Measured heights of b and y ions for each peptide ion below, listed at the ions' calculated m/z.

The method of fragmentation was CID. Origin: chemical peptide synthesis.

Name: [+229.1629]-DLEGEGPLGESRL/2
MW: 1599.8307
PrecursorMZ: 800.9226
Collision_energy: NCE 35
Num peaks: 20
345.197 44 b1
375.235 41 y3
458.281 22 b2
561.299 16 y5
587.324 66 b3
644.345 16 b4
735.375 66 b12++
771.436 19 y7
773.388 100 b5
828.457 94 y8
830.409 34 b6
927.462 6 b7
957.500 6 y9
1014.521 72 y10
1040.546 34 b8
1097.568 12 b9
1143.564 25 y11
1226.610 62 b10
1256.648 38 y12
1313.642 6 b11

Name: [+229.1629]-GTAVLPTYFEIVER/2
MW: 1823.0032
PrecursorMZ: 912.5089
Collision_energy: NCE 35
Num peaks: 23
287.192 3 b1
388.239 13 b2
459.276 34 b3
516.314 12 y4
558.345 61 b4
645.357 2 y5
671.429 61 b5
768.482 1 b6
792.425 4 y6
869.529 6 b7
955.488 4 y7
1032.593 8 b8
1056.536 4 y8
1153.589 100 y9
1179.661 4 b9
1266.673 40 y10
1308.704 14 b10
1365.741 14 y11
1421.788 5 b11
1436.778 11 y12
1520.856 3 b12
1537.826 5 y13
1649.899 8 b13

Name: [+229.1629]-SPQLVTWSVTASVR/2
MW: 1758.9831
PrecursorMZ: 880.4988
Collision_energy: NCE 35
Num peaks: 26
317.202 30 b1
361.219 2 y3
414.255 1 b2
432.257 4 y4
533.304 8 y5
542.314 20 b3
632.373 7 y6
655.398 39 b4
673.875 1 y12++
719.405 23 y7
722.401 7 y13++
754.466 45 b5
855.514 23 b6
905.484 27 y8
1006.532 78 y9
1041.593 9 b7
1105.600 46 y10
1128.625 8 b8
1218.684 23 y11
1227.693 5 b9
1328.741 4 b10
1346.743 5 y12
1399.778 6 b11
1443.795 100 y13
1486.810 3 b12
1585.879 3 b13

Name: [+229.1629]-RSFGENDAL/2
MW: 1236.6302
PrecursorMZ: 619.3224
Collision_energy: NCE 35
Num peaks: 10
386.271 1 b1
403.722 6 b5++
460.743 4 b6++
473.303 1 b2
518.256 100 b7++
553.775 21 b8++
561.251 3 y5
806.436 1 b5
1035.506 1 b7
1106.543 1 b8

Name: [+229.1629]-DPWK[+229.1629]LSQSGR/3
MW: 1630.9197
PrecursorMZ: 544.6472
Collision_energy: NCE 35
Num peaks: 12
175.119 1 y1
345.197 30 b1
493.297 11 b4++
502.806 2 y7++
534.263 3 y5
549.839 2 b5++
593.355 3 b6++
644.372 100 y9++
647.347 3 y6
657.385 5 b7++
700.901 3 b8++
729.411 5 b9++

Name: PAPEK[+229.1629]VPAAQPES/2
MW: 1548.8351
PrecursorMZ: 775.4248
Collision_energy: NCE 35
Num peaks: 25
332.145 40 y3
395.193 3 b4
426.263 3 b6++
460.204 6 y4
474.789 2 b7++
510.308 2 b8++
531.241 3 y5
545.827 5 b9++
578.332 2 y9++
602.278 6 y6
609.856 91 b10++
658.382 7 b11++
691.380 58 y11++
699.331 59 y7
722.904 67 b12++
726.898 19 y12++
752.450 29 b5
798.399 10 y8
851.519 89 b6
948.572 4 b7
1019.609 11 b8
1090.646 29 b9
1155.657 4 y9
1218.704 100 b10
1381.752 2 y11

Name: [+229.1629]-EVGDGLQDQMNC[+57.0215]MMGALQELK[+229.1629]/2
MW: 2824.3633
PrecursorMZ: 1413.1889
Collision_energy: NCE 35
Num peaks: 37
458.281 12 b2
489.360 18 y2
515.303 7 b3
618.402 13 y3
630.330 100 b4
687.351 11 b5
705.361 2 y10++
746.461 13 y4
762.383 2 y11++
800.435 10 b6
827.903 3 y12++
859.545 21 y5
891.932 2 y13++
928.494 17 b7
930.582 11 y6
949.446 2 y14++
987.604 37 y7
1013.475 5 y15++
1043.521 67 b8
1070.017 2 y16++
1098.528 4 y17++
1118.644 29 y8
1156.041 7 y18++
1171.579 19 b9
1184.552 8 y19++
1234.086 12 y20++
1249.685 24 y9
1302.620 15 b10
1523.758 23 y11
1576.693 10 b12
1654.799 8 y12
1707.734 10 b13
1782.857 42 y13
1838.774 9 b14
1895.796 6 b15
1897.884 11 y14
1966.833 8 b16

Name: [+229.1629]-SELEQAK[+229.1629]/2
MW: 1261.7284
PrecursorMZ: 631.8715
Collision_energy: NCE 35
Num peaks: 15
317.202 28 b1
352.711 2 y4++
376.276 76 y1
409.253 3 y5++
446.245 83 b2
447.313 71 y2
473.774 7 y6++
559.329 57 b3
575.371 100 y3
688.371 95 b4
704.414 57 y4
816.430 52 b5
817.498 93 y5
887.467 40 b6
946.541 28 y6

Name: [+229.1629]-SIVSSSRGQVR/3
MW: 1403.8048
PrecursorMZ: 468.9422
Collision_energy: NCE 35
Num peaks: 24
175.119 35 y1
230.137 10 y4++
274.187 13 y2
308.188 8 y5++
317.202 11 b1
351.704 10 y6++
395.220 5 y7++
402.246 11 y3
430.286 76 b2
438.736 5 y8++
459.267 100 y4
473.780 10 b7++
488.270 13 y9++
502.290 8 b8++
529.355 52 b3
544.812 17 y10++
566.320 67 b9++
615.369 62 y5
616.387 78 b4
702.401 3 y6
703.419 10 b5
789.433 2 y7
790.451 6 b6
1131.632 2 b9

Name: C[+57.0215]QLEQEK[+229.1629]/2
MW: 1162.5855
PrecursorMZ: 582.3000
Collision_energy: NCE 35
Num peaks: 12
289.096 53 b2
376.276 100 y1
402.181 40 b3
438.255 10 y5++
502.285 15 y6++
505.318 65 y2
531.223 46 b4
633.377 82 y3
659.282 15 b5
762.419 65 y4
788.324 13 b6
875.504 37 y5

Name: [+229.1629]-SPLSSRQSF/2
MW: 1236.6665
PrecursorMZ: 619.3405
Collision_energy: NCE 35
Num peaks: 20
253.118 5 y2
317.202 43 b1
356.175 1 y6++
381.177 2 y3
412.717 1 y7++
414.255 3 b2
429.256 44 b6++
461.243 2 y8++
493.285 14 b7++
527.339 33 b3
536.801 34 b8++
537.278 32 y4
614.371 3 b4
624.310 2 y5
701.403 10 b5
711.342 10 y6
824.426 5 y7
857.504 8 b6
921.479 100 y8
985.563 1 b7